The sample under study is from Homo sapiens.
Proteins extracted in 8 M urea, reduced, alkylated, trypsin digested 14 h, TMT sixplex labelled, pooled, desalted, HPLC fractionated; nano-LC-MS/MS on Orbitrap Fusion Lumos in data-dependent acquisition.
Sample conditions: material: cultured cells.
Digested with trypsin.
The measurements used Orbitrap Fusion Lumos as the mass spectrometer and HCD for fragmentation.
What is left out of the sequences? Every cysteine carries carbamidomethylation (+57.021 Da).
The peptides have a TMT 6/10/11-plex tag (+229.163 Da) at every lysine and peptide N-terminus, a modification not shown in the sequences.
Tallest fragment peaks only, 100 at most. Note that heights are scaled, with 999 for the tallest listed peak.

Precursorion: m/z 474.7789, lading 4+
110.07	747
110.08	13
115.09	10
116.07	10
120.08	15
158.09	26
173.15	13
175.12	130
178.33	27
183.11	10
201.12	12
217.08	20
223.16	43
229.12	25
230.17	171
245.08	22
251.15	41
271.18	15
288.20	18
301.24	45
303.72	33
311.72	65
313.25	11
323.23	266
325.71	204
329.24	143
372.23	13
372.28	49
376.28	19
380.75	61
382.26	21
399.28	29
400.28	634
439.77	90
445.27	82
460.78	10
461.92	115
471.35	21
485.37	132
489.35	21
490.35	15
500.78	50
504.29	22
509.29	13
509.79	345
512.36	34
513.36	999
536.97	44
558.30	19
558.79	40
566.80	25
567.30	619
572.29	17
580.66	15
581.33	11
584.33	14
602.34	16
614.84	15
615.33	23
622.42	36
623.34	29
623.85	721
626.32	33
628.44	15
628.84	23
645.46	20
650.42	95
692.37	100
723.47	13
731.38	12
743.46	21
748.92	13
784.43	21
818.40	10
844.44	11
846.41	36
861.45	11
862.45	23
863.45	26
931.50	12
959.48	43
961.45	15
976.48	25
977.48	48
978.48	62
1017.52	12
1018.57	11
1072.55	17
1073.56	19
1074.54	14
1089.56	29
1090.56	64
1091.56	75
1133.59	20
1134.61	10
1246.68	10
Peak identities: immonium H = 110.07, y(1)-NH3 = 158.09, y(1) = 175.12, internal LD-CO = 201.12, internal DE-CO = 217.08, internal LH-CO = 223.16, internal LD = 229.12, cleaved tag = 230.17, internal DE = 245.08, internal LH = 251.15, y(2)-NH3 = 271.18, y(2) = 288.20, a(1) = 301.24, y(3)++ = 323.23, b(4)++ = 325.71, b(1) = 329.24, y(4)-NH3++ = 372.23, a(2) = 372.28, y(4)++ = 380.75, b(5)++ = 382.26, b(2) = 400.28, b(6)++ = 439.77, y(5)++ = 445.27, y(9)+++ = 461.92, internal KL = 471.35, a(3) = 485.37, y(6)-H2O++ = 500.78, b(7)++ = 504.29, y(6)++ = 509.79, b(3) = 513.36, b(10)+++ = 536.97, y(7)-H2O++ = 558.30, y(7)-NH3++ = 558.79, y(7)++ = 567.30, internal EDK = 602.34, y(8)-H2O++ = 614.84, y(8)-NH3++ = 615.33, a(4) = 622.42, y(8)++ = 623.85, b(9)++ = 626.32, y(3)-NH3 = 628.44, y(3) = 645.46, b(4) = 650.42, y(9)++ = 692.37, internal EEDK = 731.38, y(4)-NH3 = 743.46, y(10)++ = 748.92, y(11)++ = 784.43, y(6) = 1018.57, y(7) = 1133.59, y(8) = 1246.68
Proposed peptides:
1) VALHLDEEDKLR [0.99]
Mods: only the fixed ones | Chemical formula: C78[13C]8H144N20[15N]2O25 | Calculated mass: 1895.0882 Da | Mass error: -0.9 ppm | Bond coverage: 11 of 11 | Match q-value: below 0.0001 | Source protein: Kynureninase (KYNU, Q16719) | Species: Homo sapiens | Residues whose order the peaks leave open: none